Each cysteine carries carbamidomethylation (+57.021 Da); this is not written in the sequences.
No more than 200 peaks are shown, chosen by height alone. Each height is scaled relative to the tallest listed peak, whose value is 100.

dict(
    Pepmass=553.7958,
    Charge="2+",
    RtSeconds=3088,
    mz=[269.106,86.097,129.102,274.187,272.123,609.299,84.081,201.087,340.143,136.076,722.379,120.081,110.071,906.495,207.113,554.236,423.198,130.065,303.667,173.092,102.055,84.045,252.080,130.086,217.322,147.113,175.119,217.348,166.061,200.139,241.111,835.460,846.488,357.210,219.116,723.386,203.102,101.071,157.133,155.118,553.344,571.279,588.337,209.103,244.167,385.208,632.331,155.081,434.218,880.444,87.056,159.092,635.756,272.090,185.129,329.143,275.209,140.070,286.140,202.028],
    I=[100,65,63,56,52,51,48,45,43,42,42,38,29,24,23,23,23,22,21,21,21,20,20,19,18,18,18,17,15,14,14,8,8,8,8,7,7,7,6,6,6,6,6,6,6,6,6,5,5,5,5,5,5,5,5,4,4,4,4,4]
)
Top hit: AEALIGYDVR (99%)
Elemental formula: C49H79N13O16 | Calculated mass: 1105.5768 Da | Protein match: Enolase (eno, Q8DTS9) | Location: 76-85 | Species: Streptococcus mutans | Observed mass: 1105.577 Da | Peptide ends: one end was not made by the enzyme | Residues the ladder does not order: A1-E2, G6-D8
Ions assigned:
84.045	immonium E-H2O
86.097	immonium L/I
102.055	immonium E
136.076	immonium Y
173.092	a2
175.119	y1
201.087	b2
272.123	b3
274.187	y2
357.210	a4
385.208	b4
609.299	y5
722.379	y6
723.386	y6 M+1
835.460	y7
906.495	y8

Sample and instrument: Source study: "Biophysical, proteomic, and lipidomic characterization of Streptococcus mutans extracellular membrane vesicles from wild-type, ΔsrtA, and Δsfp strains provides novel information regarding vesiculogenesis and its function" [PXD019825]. This sample is of Streptococcus mutans serotype C origin. Sample conditions: material: cytoplasmic membrane; medium: Terleckyj defined medium; genotype: wild type. Proteolysis: trypsin. Acquisition was done on Q Exactive HF.